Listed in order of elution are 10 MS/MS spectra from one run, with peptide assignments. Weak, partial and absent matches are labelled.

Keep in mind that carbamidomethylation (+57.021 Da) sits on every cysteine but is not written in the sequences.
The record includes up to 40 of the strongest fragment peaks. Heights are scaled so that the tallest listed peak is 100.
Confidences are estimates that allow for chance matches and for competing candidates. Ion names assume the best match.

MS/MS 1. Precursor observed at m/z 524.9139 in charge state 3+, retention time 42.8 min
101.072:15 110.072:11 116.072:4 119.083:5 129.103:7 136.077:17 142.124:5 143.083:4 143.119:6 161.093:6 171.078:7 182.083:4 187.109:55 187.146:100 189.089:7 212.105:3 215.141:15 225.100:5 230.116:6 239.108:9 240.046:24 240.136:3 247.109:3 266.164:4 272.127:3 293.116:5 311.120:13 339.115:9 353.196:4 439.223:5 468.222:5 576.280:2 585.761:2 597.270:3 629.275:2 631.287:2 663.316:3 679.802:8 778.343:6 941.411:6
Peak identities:
* 182.083 = y1 +Y
* 439.223 = y3 +KE
* 576.280 = y4 +H
* 663.316 = y5 +S
* 778.343 = y6 +N[+0.9840]
* 941.411 = y7 +Y
* 585.761 = y9++ +TQ
* 629.275 = y10++ +S
* 679.802 = y11++ +T
* 215.141 = b2 +TL
* 293.116 = y2-H2O
* 187.146 = a2
* 161.093 = int TS-CO
* 171.078 = int TS-H2O
* 189.089 = int TS
* 212.105 = int TQ-H2O
* 225.100 = int SH
* 230.116 = int TQ
* 266.164 = int HK
* 353.196 = int SHK
* 468.222 = int N[+0.9840]SHK
* 101.072 = imm Q
* 110.072 = imm H
* 136.077 = imm Y
Proposed peptides:
- TLTSTQYN[+0.9840]SHKEY 99%
Precursor mass error: +6.0 ppm

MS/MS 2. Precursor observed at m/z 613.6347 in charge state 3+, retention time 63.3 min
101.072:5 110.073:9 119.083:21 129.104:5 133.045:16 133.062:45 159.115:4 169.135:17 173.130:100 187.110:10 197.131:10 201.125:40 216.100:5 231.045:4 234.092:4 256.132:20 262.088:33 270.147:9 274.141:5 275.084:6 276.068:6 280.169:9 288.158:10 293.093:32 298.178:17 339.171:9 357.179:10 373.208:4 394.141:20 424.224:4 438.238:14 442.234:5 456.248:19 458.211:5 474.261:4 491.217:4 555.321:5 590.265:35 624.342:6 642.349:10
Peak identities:
* 133.062 = y1 +N
* 293.093 = y2 +C
* 394.141 = y3 +T
* 590.265 = y5 +PV
* 201.125 = b2 +SL
* 288.158 = b3 +S
* 474.261 = b5 +SV
* 275.084 = y2-H2O
* 276.068 = y2-NH3
* 270.147 = b3-H2O
* 357.179 = b4-H2O
* 456.248 = b5-H2O
* 555.321 = b6-H2O
* 642.349 = b7-H2O
* 173.130 = a2
* 159.115 = int SV-CO
* 169.135 = int PV-CO
* 187.110 = int SV
* 197.131 = int PV
* 216.100 = int SQ
* 234.092 = int TC-CO
* 256.132 = int SSV-H2O
* 262.088 = int TC
* 274.141 = int SSV
* 280.169 = int PVT-H2O
* 298.178 = int PVT
* 373.208 = int SSVV
* 458.211 = int PVTC
* 101.072 = imm Q
* 133.045 = imm C(cam)
Proposed peptides:
- SLSSVVSVTSSSQPVTCN 90%
Precursor mass error: +5.2 ppm
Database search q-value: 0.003
Cleavage: one end was not made by the enzyme

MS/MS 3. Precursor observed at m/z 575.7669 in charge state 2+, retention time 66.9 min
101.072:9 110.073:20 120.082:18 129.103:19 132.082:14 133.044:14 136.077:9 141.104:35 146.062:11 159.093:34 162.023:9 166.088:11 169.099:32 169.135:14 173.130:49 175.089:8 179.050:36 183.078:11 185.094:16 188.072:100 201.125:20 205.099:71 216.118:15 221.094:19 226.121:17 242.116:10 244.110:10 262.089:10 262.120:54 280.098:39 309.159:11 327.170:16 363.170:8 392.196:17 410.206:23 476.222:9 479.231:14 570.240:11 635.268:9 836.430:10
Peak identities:
* 205.099 = y1 +W
* 262.120 = y2 +G
* 363.170 = y3 +T
* 169.099 = b2 +[+26.0157]-AA
* 226.121 = b3 +G
* 327.170 = b4 +T
* 244.110 = y2-H2O
* 309.159 = b4-H2O
* 410.206 = b5-H2O
* 570.240 = b6-H2O
* 141.104 = a2
* 133.044 = imm C(cam)
* 159.093 = imm W
Proposed peptides:
- [+26.0157]-AAGTTCVTTGW 90%
Precursor mass error: +5.9 ppm
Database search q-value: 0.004
Protein: Chymotrypsinogen A (P00766)

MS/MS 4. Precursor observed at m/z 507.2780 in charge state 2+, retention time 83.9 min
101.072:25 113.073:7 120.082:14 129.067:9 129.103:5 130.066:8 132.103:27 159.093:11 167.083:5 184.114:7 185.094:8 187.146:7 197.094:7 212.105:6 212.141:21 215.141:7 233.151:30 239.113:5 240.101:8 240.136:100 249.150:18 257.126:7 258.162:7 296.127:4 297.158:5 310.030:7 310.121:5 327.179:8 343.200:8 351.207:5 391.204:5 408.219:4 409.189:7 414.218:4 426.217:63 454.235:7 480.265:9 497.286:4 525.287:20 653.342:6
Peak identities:
* 132.103 = y1 +L
* 233.151 = y2 +T
* 240.136 = b2 +[+26.0157]-VN
* 426.217 = b3 +W
* 525.287 = b4 +V
* 653.342 = b5 +Q
* 215.141 = y2-H2O
* 343.200 = y3-H2O
* 409.189 = b3-NH3
* 212.141 = a2
* 257.126 = int QQ
* 414.218 = int WVQ
* 101.072 = imm Q
* 159.093 = imm W
Proposed peptides:
- [+26.0157]-VNWVQQTL 90%
Precursor mass error: +7.2 ppm
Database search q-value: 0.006
Protein: Chymotrypsinogen A (P00766)

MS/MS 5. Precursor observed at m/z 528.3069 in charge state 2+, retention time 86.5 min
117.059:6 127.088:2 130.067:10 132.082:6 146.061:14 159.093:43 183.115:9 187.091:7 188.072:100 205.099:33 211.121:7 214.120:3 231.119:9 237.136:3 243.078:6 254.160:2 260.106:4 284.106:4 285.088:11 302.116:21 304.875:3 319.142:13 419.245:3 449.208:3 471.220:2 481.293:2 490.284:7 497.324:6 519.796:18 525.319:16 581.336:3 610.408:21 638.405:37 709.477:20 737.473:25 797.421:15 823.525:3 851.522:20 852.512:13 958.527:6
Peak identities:
* 205.099 = y1 +W
* 319.142 = y2 +N
* 254.160 = b2 +[+26.0157]-AR
* 525.319 = b5 +VTA
* 638.405 = b6 +L
* 737.473 = b7 +V
* 851.522 = b8 +N
* 302.116 = y2-NH3
* 237.136 = b2-NH3
* 497.324 = a5
* 610.408 = a6
* 709.477 = a7
* 823.525 = a8
* 519.796 = parent-NH3++
* 214.120 = int VN
* 159.093 = imm W
Proposed peptides:
- [+26.0157]-ARVTALVNW 80%

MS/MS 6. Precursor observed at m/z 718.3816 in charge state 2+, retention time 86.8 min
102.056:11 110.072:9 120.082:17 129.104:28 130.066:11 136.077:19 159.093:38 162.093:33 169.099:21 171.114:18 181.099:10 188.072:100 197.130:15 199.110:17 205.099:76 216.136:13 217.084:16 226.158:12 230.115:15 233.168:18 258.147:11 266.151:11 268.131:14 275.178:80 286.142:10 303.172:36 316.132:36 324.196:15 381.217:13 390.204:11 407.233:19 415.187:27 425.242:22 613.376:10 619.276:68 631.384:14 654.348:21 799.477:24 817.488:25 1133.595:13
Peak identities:
* 205.099 = y1 +W
* 619.276 = y5
* 1133.595 = y10
* 303.172 = b2 +[+26.0157]-LY
* 390.204 = b3 +S
* 631.384 = b5 +KL
* 817.488 = b7 +SV
* 316.132 = y2-H2O
* 613.376 = b5-H2O
* 799.477 = b7-H2O
* 275.178 = a2
* 171.114 = int PT-CO
* 181.099 = int PT-H2O
* 197.130 = int VP
* 199.110 = int PT
* 216.136 = int SK
* 217.084 = int SE
* 268.131 = int PTS-H2O
* 286.142 = int PTS
* 415.187 = int PTSE
* 102.056 = imm E
* 136.077 = imm Y
* 159.093 = imm W
Proposed peptides:
- [+26.0157]-LYSKLSVPTSEW 40%

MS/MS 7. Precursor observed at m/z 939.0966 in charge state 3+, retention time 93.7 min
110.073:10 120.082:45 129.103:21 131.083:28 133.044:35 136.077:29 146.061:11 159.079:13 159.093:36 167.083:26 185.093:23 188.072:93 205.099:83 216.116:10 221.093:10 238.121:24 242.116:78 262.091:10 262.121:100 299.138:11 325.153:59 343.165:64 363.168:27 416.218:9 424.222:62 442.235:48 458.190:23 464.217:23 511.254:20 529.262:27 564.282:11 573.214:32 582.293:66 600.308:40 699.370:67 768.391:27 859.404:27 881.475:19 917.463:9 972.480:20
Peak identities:
* 205.099 = y1 +W
* 262.121 = y2 +G
* 363.168 = y3 +T
* 464.217 = y4 +T
* 242.116 = b2 +[+26.0157]-SQ
* 343.165 = b3 +T
* 442.235 = b4 +V
* 529.262 = b5 +S
* 600.308 = b6 +A
* 699.370 = b7 +V
* 859.404 = b8 +C
* 972.480 = b9 +L
* 325.153 = b3-H2O
* 424.222 = b4-H2O
* 511.254 = b5-H2O
* 582.293 = b6-H2O
* 131.083 = int SA-CO
* 159.079 = int SA
* 167.083 = int PS-H2O
* 185.093 = int PS
* 416.218 = int QTVS
* 458.190 = int PSASD
* 120.082 = imm F
* 133.044 = imm C(cam)
* 159.093 = imm W
Proposed peptides:
- [+26.0157]-SQTVSAVCLPSASDDFAAGTTCVTTGW 40%

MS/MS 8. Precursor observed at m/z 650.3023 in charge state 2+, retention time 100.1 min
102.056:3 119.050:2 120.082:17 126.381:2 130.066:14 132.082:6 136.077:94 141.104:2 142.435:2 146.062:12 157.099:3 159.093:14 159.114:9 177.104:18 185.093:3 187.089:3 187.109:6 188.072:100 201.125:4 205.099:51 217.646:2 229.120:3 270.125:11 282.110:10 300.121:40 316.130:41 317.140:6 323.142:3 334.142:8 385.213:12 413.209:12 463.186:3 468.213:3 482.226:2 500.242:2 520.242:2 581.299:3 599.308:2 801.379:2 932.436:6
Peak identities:
* 334.142 = y2 +EW
* 520.242 = y4 +SV
* 932.436 = y8
* 205.099 = b2 +GF
* 316.130 = y2-H2O
* 187.089 = b2-H2O
* 177.104 = a2
* 157.099 = int PS-CO
* 159.114 = int SV-CO
* 185.093 = int PS
* 187.109 = int SV
* 201.125 = int IS
* 229.120 = int DI
* 282.110 = int PSD-H2O
* 300.121 = int PSD
* 463.186 = int YPSD
* 102.056 = imm E
* 120.082 = imm F
* 136.077 = imm Y
* 159.093 = imm W
Proposed peptides:
- GFYPSDISVEW 70%

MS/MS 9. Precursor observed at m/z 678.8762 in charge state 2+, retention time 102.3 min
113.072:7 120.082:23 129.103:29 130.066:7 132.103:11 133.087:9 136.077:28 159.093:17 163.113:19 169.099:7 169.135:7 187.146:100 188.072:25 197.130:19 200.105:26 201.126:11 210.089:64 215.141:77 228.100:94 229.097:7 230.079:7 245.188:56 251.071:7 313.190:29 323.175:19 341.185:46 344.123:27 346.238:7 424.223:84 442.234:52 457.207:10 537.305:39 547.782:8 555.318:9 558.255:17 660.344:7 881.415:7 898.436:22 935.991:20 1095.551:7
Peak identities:
* 132.103 = y1 +L
* 245.188 = y2 +L
* 346.238 = y3 +T
* 228.100 = b2 +[+26.0157]-NS
* 341.185 = b3 +L
* 442.234 = b4 +T
* 555.318 = b5 +I
* 898.436 = b8 +NND
* 210.089 = b2-H2O
* 323.175 = b3-H2O
* 424.223 = b4-H2O
* 537.305 = b5-H2O
* 881.415 = b8-NH3
* 1095.551 = b10-NH3
* 113.072 = a1
* 200.105 = a2
* 313.190 = a3
* 187.146 = int LT-CO
* 197.130 = int LT-H2O
* 201.126 = int SL
* 215.141 = int LT
* 229.097 = int NN
* 230.079 = int ND
* 344.123 = int NND
* 457.207 = int INND
Proposed peptides:
- [+26.0157]-NSLTINNDITLL 90%
Precursor mass error: +6.0 ppm
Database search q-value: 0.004
Protein: Chymotrypsinogen A (P00766)

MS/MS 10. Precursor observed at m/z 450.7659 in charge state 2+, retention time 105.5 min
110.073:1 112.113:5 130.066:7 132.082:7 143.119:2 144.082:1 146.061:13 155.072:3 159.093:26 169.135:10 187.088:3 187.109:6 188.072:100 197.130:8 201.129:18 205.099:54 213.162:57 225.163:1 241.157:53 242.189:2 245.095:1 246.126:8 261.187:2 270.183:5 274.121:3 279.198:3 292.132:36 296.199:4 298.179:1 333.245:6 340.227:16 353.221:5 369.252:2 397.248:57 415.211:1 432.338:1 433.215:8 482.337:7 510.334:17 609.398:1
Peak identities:
* 205.099 = y1 +W
* 292.132 = y2 +S
* 241.157 = b2 +[+26.0157]-TL
* 340.227 = b3 +V
* 397.248 = b4 +G
* 510.334 = b5 +I
* 609.398 = b6 +V
* 187.088 = y1-H2O
* 274.121 = y2-H2O
* 213.162 = a2
* 369.252 = a4
* 482.337 = a5
* 187.109 = int VS
* 270.183 = int LVG
* 159.093 = imm W
Proposed peptides:
- [+26.0157]-TLVGIVSW 90%
Precursor mass error: +6.2 ppm
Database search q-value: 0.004

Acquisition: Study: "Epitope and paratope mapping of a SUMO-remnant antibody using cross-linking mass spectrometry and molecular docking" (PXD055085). The sample was obtained from Oryctolagus sp. 'Rabbit_OD'. The study characterises a rabbit SUMO-remnant antibody that enriches peptides carrying the NQTGG remnant. It uses de novo sequencing of the antibody after digestion with different proteases, and cross-linking of the antibody with NQTGG-containing peptides, to map the paratope and key residues in the complementarity-determining regions. The digestion used chymotrypsin.